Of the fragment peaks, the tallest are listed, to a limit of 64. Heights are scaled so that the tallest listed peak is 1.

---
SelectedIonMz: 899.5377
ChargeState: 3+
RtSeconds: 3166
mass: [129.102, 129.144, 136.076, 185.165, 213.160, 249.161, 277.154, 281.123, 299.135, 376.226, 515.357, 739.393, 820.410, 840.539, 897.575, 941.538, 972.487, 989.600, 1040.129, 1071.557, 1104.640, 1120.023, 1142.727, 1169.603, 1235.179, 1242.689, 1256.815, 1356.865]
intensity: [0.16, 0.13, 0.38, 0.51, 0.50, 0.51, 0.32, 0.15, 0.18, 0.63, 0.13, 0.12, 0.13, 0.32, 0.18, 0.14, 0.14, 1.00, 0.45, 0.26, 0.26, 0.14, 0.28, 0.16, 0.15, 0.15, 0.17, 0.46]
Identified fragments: 129.102 is y1-H2O, 136.076 is imm Y, 185.165 is a2, 213.160 is b2, 249.161 is IY-CO internal, 277.154 is IY internal, 281.123 is PSN-H2O internal, 299.135 is PSN internal, 376.226 is b3, 515.357 is y5, 840.539 is y16++, 897.575 is y17++, 989.600 is y19++, 1040.129 is y20++, 1104.640 is y21++, 1142.727 is y11, 1356.865 is y13
Likeliest peptide: VIYIETPSNPLLTITDLKAVALLAK
Match confidence: 90%
PTMs: none
Molecular formula: C126H214N28O36
Theoretical neutral mass: 2695.5776 Da
Explained intensity: 79%
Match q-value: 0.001
Source protein: Cys/Met metabolism pyridoxal-phosphate-dependent protein (Celly_3145, F0RE07)
Measured neutral mass: 2695.591 Da
Residues whose order the peaks leave open: V1-I2, P7-S8, P10-L12, T13-I14, T15-V20, A21-K25

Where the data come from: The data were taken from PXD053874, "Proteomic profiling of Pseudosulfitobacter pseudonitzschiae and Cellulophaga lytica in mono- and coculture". The study covers Cellulophaga lytica and Pseudosulfitobacter pseudonitzschiae. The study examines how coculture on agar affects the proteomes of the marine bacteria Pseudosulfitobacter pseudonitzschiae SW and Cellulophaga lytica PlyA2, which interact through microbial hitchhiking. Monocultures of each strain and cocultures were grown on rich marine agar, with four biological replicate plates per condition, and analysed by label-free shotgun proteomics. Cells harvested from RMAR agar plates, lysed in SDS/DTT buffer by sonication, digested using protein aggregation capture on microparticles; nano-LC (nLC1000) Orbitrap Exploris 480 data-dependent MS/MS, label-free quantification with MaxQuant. Sample details: material: cells from agar colonies; medium: RMAR agar (1.2% agar). Proteolytic enzyme: trypsin. Instrument and fragmentation method: Orbitrap Exploris 480, HCD.